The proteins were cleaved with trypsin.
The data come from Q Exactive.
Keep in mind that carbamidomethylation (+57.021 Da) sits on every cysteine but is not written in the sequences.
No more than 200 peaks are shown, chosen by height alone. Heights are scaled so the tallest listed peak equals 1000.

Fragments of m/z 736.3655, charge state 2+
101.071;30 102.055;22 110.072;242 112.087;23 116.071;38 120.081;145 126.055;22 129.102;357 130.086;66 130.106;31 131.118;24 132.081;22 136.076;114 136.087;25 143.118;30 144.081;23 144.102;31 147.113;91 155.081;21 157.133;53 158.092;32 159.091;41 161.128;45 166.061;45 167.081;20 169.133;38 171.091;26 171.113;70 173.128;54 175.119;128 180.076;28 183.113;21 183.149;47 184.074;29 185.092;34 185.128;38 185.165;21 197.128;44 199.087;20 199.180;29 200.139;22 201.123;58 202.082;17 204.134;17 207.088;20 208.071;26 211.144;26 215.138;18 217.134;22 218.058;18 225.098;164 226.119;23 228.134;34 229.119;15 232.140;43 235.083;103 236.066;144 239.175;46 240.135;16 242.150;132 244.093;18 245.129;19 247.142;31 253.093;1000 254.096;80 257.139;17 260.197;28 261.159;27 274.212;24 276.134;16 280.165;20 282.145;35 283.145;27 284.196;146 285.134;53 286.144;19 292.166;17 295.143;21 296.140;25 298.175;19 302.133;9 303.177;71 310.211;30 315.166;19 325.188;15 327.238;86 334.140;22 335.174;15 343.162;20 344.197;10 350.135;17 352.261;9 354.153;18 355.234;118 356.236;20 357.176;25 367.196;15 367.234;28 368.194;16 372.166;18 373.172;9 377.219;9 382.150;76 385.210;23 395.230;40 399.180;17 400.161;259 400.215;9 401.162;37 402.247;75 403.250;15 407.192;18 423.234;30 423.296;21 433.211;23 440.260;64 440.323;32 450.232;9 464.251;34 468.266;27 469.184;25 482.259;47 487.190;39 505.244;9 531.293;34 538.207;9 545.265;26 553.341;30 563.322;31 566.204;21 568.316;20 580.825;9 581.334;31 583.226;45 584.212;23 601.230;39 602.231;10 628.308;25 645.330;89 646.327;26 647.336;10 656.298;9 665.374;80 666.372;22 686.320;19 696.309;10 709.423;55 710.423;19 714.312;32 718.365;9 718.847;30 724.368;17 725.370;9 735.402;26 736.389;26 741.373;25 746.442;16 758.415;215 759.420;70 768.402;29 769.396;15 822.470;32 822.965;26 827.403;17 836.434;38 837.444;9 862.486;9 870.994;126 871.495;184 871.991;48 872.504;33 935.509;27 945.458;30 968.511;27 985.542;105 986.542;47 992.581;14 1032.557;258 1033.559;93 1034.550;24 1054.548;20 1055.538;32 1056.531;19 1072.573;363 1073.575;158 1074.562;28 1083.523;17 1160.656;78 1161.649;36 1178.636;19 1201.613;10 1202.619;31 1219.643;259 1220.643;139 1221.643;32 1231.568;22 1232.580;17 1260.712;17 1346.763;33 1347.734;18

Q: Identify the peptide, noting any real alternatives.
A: DHFSNILNEVAGR
Reliability: 99%
Next best: none in contention

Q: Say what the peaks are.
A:
imm E: 102.055
imm H: 110.072
imm R-NH3: 112.087
imm F: 120.081
int VA-CO: 143.118
y1-NH3: 158.092
int VA: 171.113
y1: 175.119
int NI-CO: 200.139
int EV-CO: 201.123
int SN: 202.082
a2: 225.098
int NI: 228.134
int EV: 229.119
y2: 232.140
b2-H2O: 235.083
int NE: 244.093
b2: 253.093
b2 M+1: 254.096
int HF-CO: 257.139
int HF: 285.134
y3: 303.177
int SNI: 315.166
int NEV: 343.162
int LNE: 357.176
a3: 372.166
a3 M+1: 373.172
b3-H2O: 382.150
b3: 400.161
b3 M+1: 401.162
y4: 402.247
y4 M+1: 403.250
b4-H2O: 469.184
b4: 487.190
y5: 531.293
b5-H2O: 583.226
b5-NH3: 584.212
b5: 601.230
b5 M+1: 602.231
y6-NH3: 628.308
y6: 645.330
b6-H2O: 696.309
y7: 758.415
y7 M+1: 759.420
b7: 827.403
y8: 871.495
y8 M+1: 872.504
y9-NH3: 968.511
y9: 985.542
y9 M+1: 986.542
y10-NH3: 1055.538
y10: 1072.573
y10 M+1: 1073.575
y11-NH3: 1202.619
y11: 1219.643
y11 M+1: 1220.643
y11 M+2: 1221.643

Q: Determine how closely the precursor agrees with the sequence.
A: The computed m/z is 736.3680; the error is therefore -3.5 ppm.

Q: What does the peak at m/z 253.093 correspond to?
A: mz=253.093; ion=b2; description=the first 2 residues (DH), charge 1+